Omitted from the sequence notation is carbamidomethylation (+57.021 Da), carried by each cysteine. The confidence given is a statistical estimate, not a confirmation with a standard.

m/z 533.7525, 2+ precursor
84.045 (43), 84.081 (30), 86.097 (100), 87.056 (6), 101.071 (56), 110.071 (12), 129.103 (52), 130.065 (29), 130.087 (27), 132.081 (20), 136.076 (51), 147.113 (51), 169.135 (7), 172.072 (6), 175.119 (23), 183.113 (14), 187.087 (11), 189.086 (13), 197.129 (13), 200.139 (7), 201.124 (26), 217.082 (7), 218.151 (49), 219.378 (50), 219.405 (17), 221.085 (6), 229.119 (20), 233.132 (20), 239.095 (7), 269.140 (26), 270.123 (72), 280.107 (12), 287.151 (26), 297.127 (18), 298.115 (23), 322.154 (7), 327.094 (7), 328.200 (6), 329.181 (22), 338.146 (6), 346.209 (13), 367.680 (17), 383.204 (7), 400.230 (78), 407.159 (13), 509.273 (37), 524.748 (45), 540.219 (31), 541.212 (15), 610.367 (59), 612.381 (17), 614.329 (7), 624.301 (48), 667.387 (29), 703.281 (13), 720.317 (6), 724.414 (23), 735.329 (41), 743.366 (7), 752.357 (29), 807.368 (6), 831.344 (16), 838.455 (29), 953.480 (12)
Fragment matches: y1 at 147.113 | y2 at 218.151 | y3 at 346.209 | y4 at 509.273 | y5 at 624.301 | y6 at 752.357 | y1-H2O at 129.103 | y1-NH3 at 130.087 | y2-H2O at 200.139 | y2-NH3 at 201.124 | y3-H2O at 328.200 | y3-NH3 at 329.181 | y6-NH3 at 735.329 | y6-H2O^2 at 367.680 | b4-H2O at 540.219 | b5-H2O at 703.281 | b6-H2O at 831.344 | a1 at 101.071 | a2 at 287.151 | precursor-H2O^2 at 524.748 | internal QDY at 407.159 | imm. Q-NH3 at 84.045 | imm. K-NH3 at 84.081 | imm. Y at 136.076
First choice: QWQDYQAK
Estimated confidence: 0.99
Modified residues: none; Molecular formula: C48H67N13O15; Calculated monoisotopic mass: 1065.4880 Da; Share of listed intensity explained: 47%; Backbone bonds with an ion: 6 of 7; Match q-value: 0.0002; Protein: Staphylococcal nuclease domain-containing protein 1 (Tudor-SN, Q9W0S7); Position in protein: 330-337; Observed mass: 1065.490 Da; Residues whose order the peaks leave open: Q1-W2
Looks chimeric with: LDNGGPLPQR [z=2] - y1 at 175.119 | b2 at 229.119 | y3 at 400.230 | y5 at 610.367 | y6 at 667.387 | y7 at 724.414 | y8 at 838.455 | y9 at 953.480

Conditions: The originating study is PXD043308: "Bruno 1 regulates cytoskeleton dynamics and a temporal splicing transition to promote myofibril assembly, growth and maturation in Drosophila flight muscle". Organism(s): Drosophila melanogaster. Recorded for this sample: material: flight muscle. For digestion, trypsin was used. Acquired on Q Exactive HF with HCD.